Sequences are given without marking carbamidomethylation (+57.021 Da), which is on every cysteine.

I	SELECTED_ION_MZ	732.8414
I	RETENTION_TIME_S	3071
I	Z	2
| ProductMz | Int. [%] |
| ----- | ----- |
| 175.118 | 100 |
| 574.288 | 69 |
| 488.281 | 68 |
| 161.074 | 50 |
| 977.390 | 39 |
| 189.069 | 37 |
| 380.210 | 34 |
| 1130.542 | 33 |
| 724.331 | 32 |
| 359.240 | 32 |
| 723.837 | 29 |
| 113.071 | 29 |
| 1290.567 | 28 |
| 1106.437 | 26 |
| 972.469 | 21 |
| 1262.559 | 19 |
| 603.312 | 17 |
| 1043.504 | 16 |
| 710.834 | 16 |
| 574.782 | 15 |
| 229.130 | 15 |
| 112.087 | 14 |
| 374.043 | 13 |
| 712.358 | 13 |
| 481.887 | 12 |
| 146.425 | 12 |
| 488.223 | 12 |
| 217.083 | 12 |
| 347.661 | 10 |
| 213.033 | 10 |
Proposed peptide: GMESATERDELAR
Conf.: very high, 99%
Calculated mass: 1463.6675 Da | Precursor mass error: +0.5 ppm | Share of listed intensity explained: 83% | Neutral mass: 1463.668 Da
What each peak is: 112.087 R-NH3 immonium | 161.074 a2+ | 175.118 y1+ | 189.069 b2+ | 217.083 internal ES | 229.130 y2-NH3+ | 359.240 y3+ | 380.210 y6++ | 488.281 y4+ | 574.288 y10++ | 603.312 y5+ | 723.837 p-H2O++ | 724.331 p-NH3++ | 972.469 y8-NH3+ | 977.390 b9+ | 1043.504 y9-NH3+ | 1106.437 b10+ | 1130.542 y10-NH3+ | 1262.559 a12+ | 1290.567 b12+

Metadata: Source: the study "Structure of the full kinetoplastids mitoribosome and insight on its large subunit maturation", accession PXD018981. The study covers Leishmania tarentolae and Trypanosoma cruzi cruzi. Proteins were proteolysed with trypsin. The instrument in this experiment was Q Exactive.